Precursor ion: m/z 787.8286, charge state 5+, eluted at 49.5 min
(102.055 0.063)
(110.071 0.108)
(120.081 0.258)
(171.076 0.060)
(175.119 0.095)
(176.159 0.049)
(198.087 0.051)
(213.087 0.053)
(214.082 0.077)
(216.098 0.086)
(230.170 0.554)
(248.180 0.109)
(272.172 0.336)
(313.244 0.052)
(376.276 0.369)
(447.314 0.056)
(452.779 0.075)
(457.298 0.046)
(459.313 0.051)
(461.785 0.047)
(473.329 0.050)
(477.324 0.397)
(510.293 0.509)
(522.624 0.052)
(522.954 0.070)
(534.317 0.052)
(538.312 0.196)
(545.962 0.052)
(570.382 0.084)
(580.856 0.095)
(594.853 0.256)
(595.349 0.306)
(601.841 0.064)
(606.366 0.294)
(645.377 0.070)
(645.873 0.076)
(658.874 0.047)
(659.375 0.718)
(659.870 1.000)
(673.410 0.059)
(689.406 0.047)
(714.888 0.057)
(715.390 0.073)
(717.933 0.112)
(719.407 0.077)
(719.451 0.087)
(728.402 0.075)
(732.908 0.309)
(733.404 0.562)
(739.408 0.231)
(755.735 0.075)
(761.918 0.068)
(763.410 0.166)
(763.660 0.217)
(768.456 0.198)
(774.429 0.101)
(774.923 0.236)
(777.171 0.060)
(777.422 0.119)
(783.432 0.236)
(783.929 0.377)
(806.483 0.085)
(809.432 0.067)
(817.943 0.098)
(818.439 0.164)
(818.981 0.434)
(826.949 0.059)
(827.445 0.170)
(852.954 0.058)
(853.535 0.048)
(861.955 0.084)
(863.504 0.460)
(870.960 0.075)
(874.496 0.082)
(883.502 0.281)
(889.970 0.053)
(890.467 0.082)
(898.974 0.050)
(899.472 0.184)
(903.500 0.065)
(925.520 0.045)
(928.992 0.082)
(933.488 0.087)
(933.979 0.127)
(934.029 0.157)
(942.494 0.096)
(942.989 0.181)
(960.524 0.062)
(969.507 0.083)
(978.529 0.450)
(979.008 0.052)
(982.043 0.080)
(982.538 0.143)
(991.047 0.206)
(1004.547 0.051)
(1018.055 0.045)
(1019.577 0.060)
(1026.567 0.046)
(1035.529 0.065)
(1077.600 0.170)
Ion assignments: y1 +K(+229.16) = 376.28, y2 +T = 477.32, y3 +E = 606.37, y4 +L = 719.45, y5 +S = 806.48, y6 +G = 863.50, y7 +N(+0.98) = 978.53, y8 +V = 1077.60, y9²⁺ +K(+229.16) = 717.93, y10²⁺ +T = 768.46, y11²⁺ +T = 818.98, y12²⁺ +E = 883.50, y13²⁺ +T = 934.03, y14²⁺ +N = 991.05, y15²⁺ +A = 1026.57, b4²⁺ = 452.78, b6²⁺ +NG = 538.31, b7²⁺ +L = 594.85, b8²⁺ +E = 659.38, b9²⁺ +F = 732.91, b10²⁺ +T = 783.43, b11²⁺ +S = 826.95, b13²⁺ +SG = 898.97, b14²⁺ +S = 942.49, y2-H2O = 459.31, y7-H2O = 960.52, y12-H2O²⁺ = 874.50, y13-NH3²⁺ = 925.52, y14-H2O²⁺ = 982.04, y14-NH3²⁺ = 982.54, y15-NH3²⁺ = 1018.06, b10-H2O²⁺ = 774.43, b10-NH3²⁺ = 774.92, b11-H2O²⁺ = 817.94, b11-NH3²⁺ = 818.44, b12-NH3²⁺ = 861.96, b13-H2O²⁺ = 889.97, b13-NH3²⁺ = 890.47, b14-H2O²⁺ = 933.49, b14-NH3²⁺ = 933.98, internal NT-H2O = 198.09, internal NT = 216.10, internal TK(+229.16)VN(+0.98) = 673.41, internal ETTK(+229.16) = 689.41, imm E = 102.06, imm F = 120.08, cleaved tag = 230.17, b8²⁺ M+1 = 659.87, b10²⁺ M+1 = 783.93, b14²⁺ M+1 = 942.99
Best hit: (+229.16)-TK(+229.16)SENGLEFTSSGSANTETTK(+229.16)VN(+0.98)GSLETK(+229.16)
ID confidence: 0.99
Modified residues: a TMT 6/10/11-plex tag on the N-terminus, a TMT 6/10/11-plex tag on K2, a TMT 6/10/11-plex tag on K21, deamidation on N23 and a TMT 6/10/11-plex tag on K29 | Elemental formula: C156[13C]16H284N38[15N]4O61 | Precursor mass error: +6.0 ppm | Matched intensity: 65% | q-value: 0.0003 | Protein: Non-selective voltage-gated ion channel VDAC1 (Vdac1, Q60932) | Residues: 46-74 | Observed mass: 3934.107 Da

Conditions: Source species: Mus musculus. Sample details: strain: C57BL/6J; material: quadriceps muscle; extract: TiO2 phosphopeptide enrichment (acetyl-lysine flow-through); sex: male; mixed groups: young, aged, aged + Corylin, pooled reference. The proteins had been digested by trypsin. Spectra were acquired on Orbitrap Fusion Lumos.